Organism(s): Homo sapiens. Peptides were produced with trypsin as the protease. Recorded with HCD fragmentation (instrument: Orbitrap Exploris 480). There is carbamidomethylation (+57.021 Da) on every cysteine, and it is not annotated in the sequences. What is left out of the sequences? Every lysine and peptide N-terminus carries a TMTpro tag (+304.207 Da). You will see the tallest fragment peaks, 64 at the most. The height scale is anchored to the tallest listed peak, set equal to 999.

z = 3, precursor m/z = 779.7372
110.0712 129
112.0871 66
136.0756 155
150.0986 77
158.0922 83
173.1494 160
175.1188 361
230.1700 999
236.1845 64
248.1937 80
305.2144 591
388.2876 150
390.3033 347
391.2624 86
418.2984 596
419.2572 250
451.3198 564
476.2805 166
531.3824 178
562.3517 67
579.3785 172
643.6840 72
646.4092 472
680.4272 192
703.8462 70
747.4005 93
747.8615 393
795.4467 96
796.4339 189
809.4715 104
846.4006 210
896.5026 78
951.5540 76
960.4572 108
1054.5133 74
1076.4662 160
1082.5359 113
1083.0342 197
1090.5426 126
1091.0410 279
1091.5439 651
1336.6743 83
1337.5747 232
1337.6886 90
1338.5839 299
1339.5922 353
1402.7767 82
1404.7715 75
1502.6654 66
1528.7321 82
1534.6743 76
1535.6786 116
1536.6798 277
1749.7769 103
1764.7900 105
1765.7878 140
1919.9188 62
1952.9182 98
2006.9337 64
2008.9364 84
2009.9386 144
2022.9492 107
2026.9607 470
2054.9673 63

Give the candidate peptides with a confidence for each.
ILDYSCSQDRDTQK
Assignment confidence: confident, 99%
Alternative assignments: none in contention

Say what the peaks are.
immonium R-NH3 112.0871; immonium Y 136.0756; intact tag 305.2144; a1+ 390.3033; b1+ 418.2984; y1+ 451.3198; y5++ 476.2805; b2+ 531.3824; y2-NH3+ 562.3517; y2+ 579.3785; b3+ 646.4092; y3+ 680.4272; y4+ 795.4467; b4+ 809.4715; y11++ 846.4006; b5+ 896.5026; y5+ 951.5540; y13++ 960.4572; y10+ 1528.7321; y13+ 1919.9188

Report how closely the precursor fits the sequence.
The theoretical m/z is 779.7382, which gives an error of -1.3 ppm.